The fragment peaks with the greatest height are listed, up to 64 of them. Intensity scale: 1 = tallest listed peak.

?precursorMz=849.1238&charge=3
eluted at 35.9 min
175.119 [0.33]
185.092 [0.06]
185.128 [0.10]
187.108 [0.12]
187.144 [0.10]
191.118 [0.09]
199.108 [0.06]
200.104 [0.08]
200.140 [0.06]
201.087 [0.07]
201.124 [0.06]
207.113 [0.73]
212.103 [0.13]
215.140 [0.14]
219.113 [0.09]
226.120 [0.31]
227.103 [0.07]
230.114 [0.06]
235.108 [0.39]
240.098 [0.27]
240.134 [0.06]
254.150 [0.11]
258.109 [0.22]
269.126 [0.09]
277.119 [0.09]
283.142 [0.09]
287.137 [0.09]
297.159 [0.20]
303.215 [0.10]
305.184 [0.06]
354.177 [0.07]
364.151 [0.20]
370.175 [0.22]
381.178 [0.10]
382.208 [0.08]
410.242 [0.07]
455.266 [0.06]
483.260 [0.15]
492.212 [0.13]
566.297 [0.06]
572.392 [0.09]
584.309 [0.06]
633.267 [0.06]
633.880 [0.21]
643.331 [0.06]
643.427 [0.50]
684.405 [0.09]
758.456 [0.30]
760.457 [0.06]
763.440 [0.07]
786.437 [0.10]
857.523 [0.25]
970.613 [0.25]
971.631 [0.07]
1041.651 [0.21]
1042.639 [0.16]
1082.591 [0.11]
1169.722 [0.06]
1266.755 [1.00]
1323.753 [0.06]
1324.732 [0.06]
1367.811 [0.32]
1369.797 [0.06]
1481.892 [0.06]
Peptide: SFEQWTGAGTITPQALVDAGLVKR, probability 0.99
Elemental formula: C114H181N31O35; Calculated monoisotopic mass: 2544.3336 Da; Mass error: +6.3 ppm; Intensity explained: 73%; Bond coverage: 14 of 23; Precursor neutral mass: 2544.350 Da; Residues whose order the peaks leave open: S1-F2, W5-I11, G20-V22
Peak labels:
175.12  y1
185.13  AL internal
187.14  TI-CO internal
199.11  TP internal
200.10  QA internal
207.11  a2
212.10  TGA-H2O internal
215.14  TI internal
226.12  PQ internal
230.11  TGA internal
235.11  b2
240.10  EQ-H2O internal
258.11  EQ internal
277.12  FE internal
287.14  TGAG internal
297.16  PQA internal
303.22  y2
364.15  b3
410.24  PQAL internal
492.21  b4
572.39  y5
633.88  y12++
643.43  y6
684.41  y13++
758.46  y7
857.52  y8
970.61  y9
1041.65  y10
1082.59  y21-H2O++
1169.72  y11
1266.76  y12
1367.81  y13

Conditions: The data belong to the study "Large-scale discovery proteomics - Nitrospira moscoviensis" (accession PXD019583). Derived from Nitrospira moscoviensis. Experimental condition: strain: M-1; genome: NZ_CP011801.1; material: cells; medium: NOB mineral salts medium with nitrite; setting: membrane bioreactor, steady state; extract: membrane protein fraction (DDM solubilised). The proteins underwent trypsin digestion. Instrument | Q Exactive.